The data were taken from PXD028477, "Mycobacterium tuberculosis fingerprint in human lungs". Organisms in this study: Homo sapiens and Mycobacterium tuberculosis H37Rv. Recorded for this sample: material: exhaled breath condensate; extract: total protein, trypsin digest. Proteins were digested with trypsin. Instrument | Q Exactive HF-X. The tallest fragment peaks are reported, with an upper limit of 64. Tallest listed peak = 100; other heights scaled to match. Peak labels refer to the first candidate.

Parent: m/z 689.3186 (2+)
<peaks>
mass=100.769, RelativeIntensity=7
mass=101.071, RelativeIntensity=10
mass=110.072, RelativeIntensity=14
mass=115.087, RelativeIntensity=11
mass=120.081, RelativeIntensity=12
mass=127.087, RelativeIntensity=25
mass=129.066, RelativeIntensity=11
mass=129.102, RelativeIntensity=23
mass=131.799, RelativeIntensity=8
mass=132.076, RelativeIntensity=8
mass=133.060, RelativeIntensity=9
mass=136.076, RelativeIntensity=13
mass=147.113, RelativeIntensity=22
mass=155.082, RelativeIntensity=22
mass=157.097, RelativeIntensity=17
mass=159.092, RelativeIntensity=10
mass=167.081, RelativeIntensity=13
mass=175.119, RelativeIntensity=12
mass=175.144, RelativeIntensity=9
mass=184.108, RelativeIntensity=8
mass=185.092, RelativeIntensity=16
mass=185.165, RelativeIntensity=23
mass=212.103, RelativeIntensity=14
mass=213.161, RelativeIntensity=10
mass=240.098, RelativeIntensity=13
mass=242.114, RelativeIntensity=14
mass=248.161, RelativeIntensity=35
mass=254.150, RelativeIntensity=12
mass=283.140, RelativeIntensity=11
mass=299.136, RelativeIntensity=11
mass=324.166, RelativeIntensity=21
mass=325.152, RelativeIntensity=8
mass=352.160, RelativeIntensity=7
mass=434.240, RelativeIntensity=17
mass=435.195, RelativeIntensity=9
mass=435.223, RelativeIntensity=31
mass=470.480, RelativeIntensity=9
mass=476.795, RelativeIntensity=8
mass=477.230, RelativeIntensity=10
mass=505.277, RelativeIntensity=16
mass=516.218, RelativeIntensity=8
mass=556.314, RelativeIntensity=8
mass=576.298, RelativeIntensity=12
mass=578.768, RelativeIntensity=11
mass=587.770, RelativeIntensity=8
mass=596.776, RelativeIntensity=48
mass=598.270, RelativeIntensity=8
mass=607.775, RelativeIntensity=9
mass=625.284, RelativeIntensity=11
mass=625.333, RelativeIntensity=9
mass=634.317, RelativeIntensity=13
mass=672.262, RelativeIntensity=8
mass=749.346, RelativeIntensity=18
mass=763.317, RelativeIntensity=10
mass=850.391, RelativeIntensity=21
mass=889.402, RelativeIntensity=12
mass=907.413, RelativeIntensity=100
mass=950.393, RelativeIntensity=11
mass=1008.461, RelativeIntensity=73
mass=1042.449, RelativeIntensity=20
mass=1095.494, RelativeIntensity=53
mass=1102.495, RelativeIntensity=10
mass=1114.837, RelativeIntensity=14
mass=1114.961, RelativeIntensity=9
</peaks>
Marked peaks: [(147.113, "y1 +K"), (248.161, "y2 +T"), (434.240, "y3 +W"), (505.277, "y4 +A"), (634.317, "y5 +E"), (749.346, "y6 +D"), (850.391, "y7 +T"), (907.413, "y8 +G"), (1008.461, "y9 +T"), (1095.494, "y10 +S"), (596.776, "y11++ +P"), (625.284, "y12++ +G"), (129.066, "b2 +AG"), (283.140, "b4 +GP"), (129.102, "y1-H2O"), (889.402, "y8-H2O"), (587.770, "y11-H2O++"), (352.160, "b5-H2O"), (101.071, "a2"), (127.087, "internal GP-CO"), (155.082, "internal GP"), (157.097, "internal PS-CO"), (167.081, "internal PS-H2O"), (185.092, "internal PS"), (212.103, "internal GGP"), (242.114, "internal GPS"), (299.136, "internal GGPS"), (159.092, "imm W")]
Peptide matches: {"AGGPSTGTDEAWTK": "99%"}
Mods: none
Formula: C58H88N16O23
Theoretical neutral mass: 1376.6208 Da
Precursor error: +1.3 ppm
Intensity explained: 61%
Backbone bonds with an ion: 12 of 13
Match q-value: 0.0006
Taxon: Mycobacterium tuberculosis
Measured neutral mass: 1376.623 Da
Order taken from the database: A1-G2